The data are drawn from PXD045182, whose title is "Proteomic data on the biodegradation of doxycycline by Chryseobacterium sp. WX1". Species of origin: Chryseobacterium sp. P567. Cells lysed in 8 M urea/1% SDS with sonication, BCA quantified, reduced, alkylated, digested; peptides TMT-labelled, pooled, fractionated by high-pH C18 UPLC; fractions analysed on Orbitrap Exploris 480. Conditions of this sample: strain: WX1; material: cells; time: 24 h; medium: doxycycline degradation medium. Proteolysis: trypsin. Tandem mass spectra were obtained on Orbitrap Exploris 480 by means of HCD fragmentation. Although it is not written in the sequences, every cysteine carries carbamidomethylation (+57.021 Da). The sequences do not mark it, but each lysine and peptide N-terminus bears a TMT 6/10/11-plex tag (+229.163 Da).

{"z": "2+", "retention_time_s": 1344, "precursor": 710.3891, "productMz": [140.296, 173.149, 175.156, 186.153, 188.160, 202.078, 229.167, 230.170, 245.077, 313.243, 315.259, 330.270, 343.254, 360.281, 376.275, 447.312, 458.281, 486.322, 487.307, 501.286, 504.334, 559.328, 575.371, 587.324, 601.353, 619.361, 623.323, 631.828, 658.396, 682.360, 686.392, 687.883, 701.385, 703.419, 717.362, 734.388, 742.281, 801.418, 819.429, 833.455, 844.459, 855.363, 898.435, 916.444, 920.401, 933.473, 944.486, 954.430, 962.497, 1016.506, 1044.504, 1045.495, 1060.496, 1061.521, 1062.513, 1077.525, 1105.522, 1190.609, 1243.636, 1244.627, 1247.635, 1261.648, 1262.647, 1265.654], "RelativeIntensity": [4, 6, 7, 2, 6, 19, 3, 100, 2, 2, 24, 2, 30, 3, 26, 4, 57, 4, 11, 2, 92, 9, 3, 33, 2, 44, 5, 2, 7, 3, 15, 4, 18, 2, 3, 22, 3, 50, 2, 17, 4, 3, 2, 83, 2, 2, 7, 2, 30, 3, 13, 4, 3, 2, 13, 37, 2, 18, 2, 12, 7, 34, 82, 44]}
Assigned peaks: y(1) +K (376.275), y(2) +Q (504.334), y(3) +D (619.361), y(4) +D (734.388), y(5) +V (833.455), y(6) +E (962.497), y(7) +D (1077.525), b(1) +I (343.254), b(2) +D (458.281), b(3) +E (587.324), b(4) +V (686.392), b(5) +D (801.418), b(6) +D (916.444), b(7) +Q (1044.504), y(2)-H2O (486.322), y(2)-NH3 (487.307), y(3)-H2O (601.353), y(4)-NH3 (717.362), y(6)-H2O (944.486), y(7)-NH3 (1060.496), b(6)-H2O (898.435), a(1) (315.259), a(3) (559.328), a(4) (658.396), a(7) (1016.506), precursor-H2O(2+) (701.385), internal DE (245.077), intact tag (230.170)
Candidates:
1) IDEVDDQK (99%)
Modifications: only the fixed ones | Molecular formula: C55[13C]8H104N12[15N]2O22 | Monoisotopic mass: 1418.7659 Da | Precursor error: -1.6 ppm | Share of listed intensity explained: 70% | Bonds covered: 7 of 7 | Order taken from the database: none